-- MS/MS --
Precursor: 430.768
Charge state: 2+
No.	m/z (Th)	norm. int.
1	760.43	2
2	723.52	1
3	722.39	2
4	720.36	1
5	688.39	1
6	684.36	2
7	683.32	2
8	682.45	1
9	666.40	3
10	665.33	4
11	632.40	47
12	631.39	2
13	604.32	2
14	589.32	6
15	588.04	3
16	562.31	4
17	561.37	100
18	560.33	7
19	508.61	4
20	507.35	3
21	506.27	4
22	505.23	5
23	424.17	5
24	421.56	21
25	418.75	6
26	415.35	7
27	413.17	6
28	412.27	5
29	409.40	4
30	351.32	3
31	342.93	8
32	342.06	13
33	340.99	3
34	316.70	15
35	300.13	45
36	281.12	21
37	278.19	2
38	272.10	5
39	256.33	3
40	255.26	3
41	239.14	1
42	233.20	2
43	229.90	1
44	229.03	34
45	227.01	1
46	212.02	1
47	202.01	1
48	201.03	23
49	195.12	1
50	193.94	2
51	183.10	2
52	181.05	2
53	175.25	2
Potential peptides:
1) DLAPIGIR(+6.02): probable
PTMs: a heavy SILAC label on R8 | Calculated mass: 859.5223 Da | Bonds covered: 4 of 7 | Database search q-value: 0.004 | Species: Homo sapiens | Precursor neutral mass: 859.521 Da
Peak annotations:
m/z 561.37: y5+
m/z 632.40: y6+
m/z 300.13: b3+
m/z 229.03: b2+
m/z 201.03: a2+
m/z 281.12: y5++
m/z 421.56: p-H2O++
m/z 316.70: y6++
m/z 272.10: a3+
m/z 562.31: y5+ iso1
m/z 351.32: y3+
m/z 181.05: y1+

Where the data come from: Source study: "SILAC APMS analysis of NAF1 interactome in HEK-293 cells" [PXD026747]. The sample is from Homo sapiens. The peptides come from proteins digested with trypsin. Run on LTQ Orbitrap Elite. Expect fragment mass errors of up to 0.5 m/z.